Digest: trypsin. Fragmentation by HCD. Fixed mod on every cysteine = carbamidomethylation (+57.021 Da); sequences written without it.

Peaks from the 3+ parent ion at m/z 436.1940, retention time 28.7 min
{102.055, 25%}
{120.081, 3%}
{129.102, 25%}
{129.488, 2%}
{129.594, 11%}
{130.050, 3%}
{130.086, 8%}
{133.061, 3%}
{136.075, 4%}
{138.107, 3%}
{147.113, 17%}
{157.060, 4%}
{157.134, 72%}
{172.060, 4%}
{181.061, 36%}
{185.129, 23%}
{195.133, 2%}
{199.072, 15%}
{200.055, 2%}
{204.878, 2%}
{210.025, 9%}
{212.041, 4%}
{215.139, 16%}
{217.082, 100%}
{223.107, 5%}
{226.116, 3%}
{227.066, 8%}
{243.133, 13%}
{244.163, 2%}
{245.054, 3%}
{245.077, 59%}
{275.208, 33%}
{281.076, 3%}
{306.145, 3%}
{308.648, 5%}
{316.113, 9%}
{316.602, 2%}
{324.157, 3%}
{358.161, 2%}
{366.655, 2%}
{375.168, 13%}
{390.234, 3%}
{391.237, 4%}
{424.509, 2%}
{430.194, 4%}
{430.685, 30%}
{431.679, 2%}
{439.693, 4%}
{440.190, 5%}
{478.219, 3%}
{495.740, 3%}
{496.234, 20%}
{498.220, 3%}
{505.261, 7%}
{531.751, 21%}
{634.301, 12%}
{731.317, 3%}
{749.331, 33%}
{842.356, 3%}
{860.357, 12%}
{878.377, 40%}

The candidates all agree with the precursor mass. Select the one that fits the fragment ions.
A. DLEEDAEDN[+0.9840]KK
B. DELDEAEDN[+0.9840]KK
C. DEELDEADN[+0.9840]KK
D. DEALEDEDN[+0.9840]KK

D
Totals of matched b and y ions: 7 for A, 9 for B, 7 for C and 14 for D.

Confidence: firm, 99%
Assignments: 147.113 is y1; 275.208 is y2; 138.107 is y2^2; 390.234 is y3; 505.261 is y4; 634.301 is y5; 749.331 is y6; 375.168 is y6^2; 878.377 is y7; 439.693 is y7^2; 496.234 is y8^2; 531.751 is y9^2; 245.077 is b2; 316.113 is b3; 129.102 is y1-18; 130.086 is y1-17; 129.594 is y2-17^2; 308.648 is y5-18^2; 731.317 is y6-18; 366.655 is y6-17^2; 860.357 is y7-18; 430.685 is y7-18^2; 227.066 is b2-18; 217.082 is a2; 430.194 is precursor-18^3; 157.134 is internal AL-28; 185.129 is internal AL; 215.139 is internal LE-28; 243.133 is internal LE; 358.161 is internal LED; 102.055 is imm E; 440.190 is y7^2 M+1